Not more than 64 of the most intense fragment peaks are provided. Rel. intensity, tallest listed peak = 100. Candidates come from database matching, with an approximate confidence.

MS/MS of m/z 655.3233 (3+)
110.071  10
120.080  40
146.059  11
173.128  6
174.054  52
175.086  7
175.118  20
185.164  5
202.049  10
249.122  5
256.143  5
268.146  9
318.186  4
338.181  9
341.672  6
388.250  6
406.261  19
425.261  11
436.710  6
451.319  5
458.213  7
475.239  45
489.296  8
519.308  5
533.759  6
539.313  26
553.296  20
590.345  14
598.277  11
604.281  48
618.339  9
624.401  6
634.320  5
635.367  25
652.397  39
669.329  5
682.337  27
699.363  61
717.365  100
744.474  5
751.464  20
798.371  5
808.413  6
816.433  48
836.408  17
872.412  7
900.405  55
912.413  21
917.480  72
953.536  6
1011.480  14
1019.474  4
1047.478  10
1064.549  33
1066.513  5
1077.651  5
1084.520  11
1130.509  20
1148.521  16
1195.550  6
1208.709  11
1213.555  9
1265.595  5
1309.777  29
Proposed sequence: [TMTpro]-TM[Oxidation]EW[Dioxidation]FTVLEHYR
Confidence: strong
Mods: a TMTpro tag on the N-terminus, oxidation on M2 and dioxidation on W4
Elemental formula: C83[13C]7H131N19[15N]2O26S
Calculated mass: 1962.9470 Da
Precursor error: +0.5 ppm
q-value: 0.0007
Protein match: Myosin-binding protein C, cardiac-type (Mybpc3, O70468)
Organism: Mus musculus
Observed mass: 1962.948 Da
Stretches of unproven order: none
Fragment ions: 110.071 [Imm-H], 120.080 [Imm-F], 175.118 [y1], 249.122 [int. FT], 338.181 [y2], 406.261 [b1], 458.213 [y3-NH3], 475.239 [y3], 489.296 [b2-CH4SO], 553.296 [b2], 604.281 [y4], 618.339 [b3-CH4SO], 682.337 [b3], 717.365 [y5], 816.433 [y6], 836.408 [b4-CH4SO], 872.412 [a4], 900.405 [b4], 917.480 [y7], 1019.474 [a5], 1047.478 [b5], 1064.549 [y8], 1084.520 [b6-CH4SO], 1130.509 [b6-H2O], 1148.521 [b6], 1265.595 [y9-NH3]

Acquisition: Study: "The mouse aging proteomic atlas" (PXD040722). The sample derives from Mus musculus. Conditions of this sample: strain: C57BL/6J; genotype: wild type; mixed in run: ages 6, 15, 24 and 30 months. Digestion was done with trypsin. For these measurements the instrument was Orbitrap Fusion Lumos.